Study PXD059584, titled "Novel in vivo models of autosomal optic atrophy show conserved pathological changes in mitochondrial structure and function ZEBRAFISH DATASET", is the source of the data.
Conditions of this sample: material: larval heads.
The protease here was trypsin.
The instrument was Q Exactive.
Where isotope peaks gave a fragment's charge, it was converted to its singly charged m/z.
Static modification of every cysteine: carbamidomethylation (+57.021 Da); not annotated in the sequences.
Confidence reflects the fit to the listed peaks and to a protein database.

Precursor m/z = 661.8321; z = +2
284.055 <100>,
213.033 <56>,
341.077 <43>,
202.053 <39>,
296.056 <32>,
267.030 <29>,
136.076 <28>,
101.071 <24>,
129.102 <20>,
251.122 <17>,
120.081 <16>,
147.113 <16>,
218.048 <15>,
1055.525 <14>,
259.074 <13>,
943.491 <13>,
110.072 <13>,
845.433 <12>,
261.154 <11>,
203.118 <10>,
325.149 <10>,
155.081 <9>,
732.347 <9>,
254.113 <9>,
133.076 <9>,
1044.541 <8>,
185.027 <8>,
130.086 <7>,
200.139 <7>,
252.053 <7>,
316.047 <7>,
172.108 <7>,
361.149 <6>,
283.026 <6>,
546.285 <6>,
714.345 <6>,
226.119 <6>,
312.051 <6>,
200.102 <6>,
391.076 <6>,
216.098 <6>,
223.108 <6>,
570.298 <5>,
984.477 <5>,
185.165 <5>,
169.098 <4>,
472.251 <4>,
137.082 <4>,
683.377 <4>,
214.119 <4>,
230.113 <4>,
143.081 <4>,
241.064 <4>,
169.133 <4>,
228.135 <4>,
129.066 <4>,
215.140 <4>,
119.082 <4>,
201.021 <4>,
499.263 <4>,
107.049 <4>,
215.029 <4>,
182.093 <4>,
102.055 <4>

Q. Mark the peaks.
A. [(147.113, "y1"), (499.263, "y4"), (570.298, "y5"), (683.377, "y6"), (943.491, "y8"), (472.251, "y8²⁺"), (1044.541, "y9"), (129.102, "y1-H2O"), (130.086, "y1-NH3"), (251.122, "a2"), (101.071, "imm Q"), (110.072, "imm H"), (120.081, "imm F"), (136.076, "imm Y")]

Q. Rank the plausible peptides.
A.
1. FMTPYLAHSQK | 99%